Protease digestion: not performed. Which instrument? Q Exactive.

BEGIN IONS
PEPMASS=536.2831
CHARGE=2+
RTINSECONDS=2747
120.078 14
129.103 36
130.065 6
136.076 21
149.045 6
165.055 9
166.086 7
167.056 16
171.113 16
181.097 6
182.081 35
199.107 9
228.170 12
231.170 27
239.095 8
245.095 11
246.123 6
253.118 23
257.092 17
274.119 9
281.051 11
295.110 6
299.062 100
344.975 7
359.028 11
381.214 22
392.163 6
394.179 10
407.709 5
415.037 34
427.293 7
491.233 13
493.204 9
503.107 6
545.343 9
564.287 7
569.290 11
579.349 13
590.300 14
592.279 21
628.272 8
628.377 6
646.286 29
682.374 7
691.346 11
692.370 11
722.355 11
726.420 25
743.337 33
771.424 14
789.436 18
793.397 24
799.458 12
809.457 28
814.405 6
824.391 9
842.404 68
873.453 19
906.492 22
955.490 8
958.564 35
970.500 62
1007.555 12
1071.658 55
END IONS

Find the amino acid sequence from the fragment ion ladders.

Neutral precursor mass: 1070.552 Da, from m/z 536.2831 at charge 2+.

y series, C-terminal end first, starting from the mass of water plus a proton (19.018):
y1 182.081: +163.063 = Y
y2 253.118: +71.037 = A
y3 381.214: +128.096 = K
y5 579.349: +198.135 = possibly V + V
y6 726.420: +147.071 = F
y7 873.453: +147.033 = M(+15.99)
y8 970.500: +97.047 = P
MH+ - last y ion: 101.06 = T

For the b series, read from the N-terminus and start from a proton (1.007):
b2 199.107: +198.100 = tentatively P + T, order unknown
b(n) 592.279: +393.172 = an open gap
b(n) 691.346: +99.067 = V
From the final b ion to the full peptide (MH+, water subtracted): 362.20 = an open gap

From b 592.279, y 579.349 and the neutral mass: 99.06 = V

Assigned peptide TPM(ox)FVVKAY, theoretical mass 1070.547 Da.

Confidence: 0.99
Peak labels:
| m/z | ion |
|---|---|
| 136.076 | Y immonium |
| 171.113 | a2+ |
| 181.097 | b2-H2O+ |
| 182.081 | y1+ |
| 199.107 | b2+ |
| 253.118 | y2+ |
| 381.214 | y3+ |
| 392.163 | int PM(ox)F |
| 394.179 | int M(ox)FV |
| 491.233 | int PM(ox)FV |
| 564.287 | a5+ |
| 579.349 | y5+ |
| 590.300 | int PM(ox)FVV |
| 592.279 | b5+ |
| 691.346 | b6+ |
| 726.420 | y6+ |
| 809.457 | y7-CH4SO+ |
| 873.453 | y7+ |
| 970.500 | y8+ |